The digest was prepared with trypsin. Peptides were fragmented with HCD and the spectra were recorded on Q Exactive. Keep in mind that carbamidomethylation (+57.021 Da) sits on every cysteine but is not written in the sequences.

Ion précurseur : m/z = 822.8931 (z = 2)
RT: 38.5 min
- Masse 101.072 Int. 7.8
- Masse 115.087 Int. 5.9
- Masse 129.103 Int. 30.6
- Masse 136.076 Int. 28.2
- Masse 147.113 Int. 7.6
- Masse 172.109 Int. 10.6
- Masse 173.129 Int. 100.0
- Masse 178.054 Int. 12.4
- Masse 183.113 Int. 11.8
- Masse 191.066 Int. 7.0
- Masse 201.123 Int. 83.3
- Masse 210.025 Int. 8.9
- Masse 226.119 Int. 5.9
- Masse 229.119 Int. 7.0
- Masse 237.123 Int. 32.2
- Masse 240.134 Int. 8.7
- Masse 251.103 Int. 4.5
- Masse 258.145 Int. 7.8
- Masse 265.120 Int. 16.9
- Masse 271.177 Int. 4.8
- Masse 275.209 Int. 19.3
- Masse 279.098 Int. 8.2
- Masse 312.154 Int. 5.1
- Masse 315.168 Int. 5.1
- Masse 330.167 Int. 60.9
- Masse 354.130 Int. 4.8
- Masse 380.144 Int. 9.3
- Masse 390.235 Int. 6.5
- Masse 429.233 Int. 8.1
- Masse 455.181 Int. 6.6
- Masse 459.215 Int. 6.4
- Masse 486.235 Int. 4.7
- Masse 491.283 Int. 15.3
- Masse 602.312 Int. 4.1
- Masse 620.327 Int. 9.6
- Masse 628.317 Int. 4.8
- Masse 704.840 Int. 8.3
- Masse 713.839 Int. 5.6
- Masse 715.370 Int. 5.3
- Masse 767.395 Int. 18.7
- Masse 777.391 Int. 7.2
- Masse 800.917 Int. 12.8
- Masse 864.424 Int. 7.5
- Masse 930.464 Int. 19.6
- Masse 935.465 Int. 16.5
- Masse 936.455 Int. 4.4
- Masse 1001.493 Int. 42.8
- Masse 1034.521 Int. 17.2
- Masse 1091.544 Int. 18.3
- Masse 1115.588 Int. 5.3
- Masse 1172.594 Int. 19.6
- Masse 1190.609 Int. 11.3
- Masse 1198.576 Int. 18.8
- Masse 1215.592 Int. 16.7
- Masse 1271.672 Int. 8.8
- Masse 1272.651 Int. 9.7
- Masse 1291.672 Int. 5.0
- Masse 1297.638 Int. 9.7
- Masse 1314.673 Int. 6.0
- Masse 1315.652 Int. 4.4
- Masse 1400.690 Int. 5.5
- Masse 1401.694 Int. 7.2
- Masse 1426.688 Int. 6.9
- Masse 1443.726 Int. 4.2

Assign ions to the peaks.
136.076 = immonium Y, 1172.594 = b12-H2O, 1091.544 = b11, 1034.521 = b10, 935.465 = b9, 1190.609 = b12, 101.072 = immonium Q, 864.424 = b8, 777.391 = b7, 191.066 = y2, 455.181 = y4, 1291.672 = b13, 354.130 = y3

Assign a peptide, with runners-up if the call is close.
KYSQGNVSAVGVTYDG
Certainty: almost certain, 99%

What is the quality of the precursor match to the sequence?
We calculate m/z 822.8968, so the error is -4.5 ppm.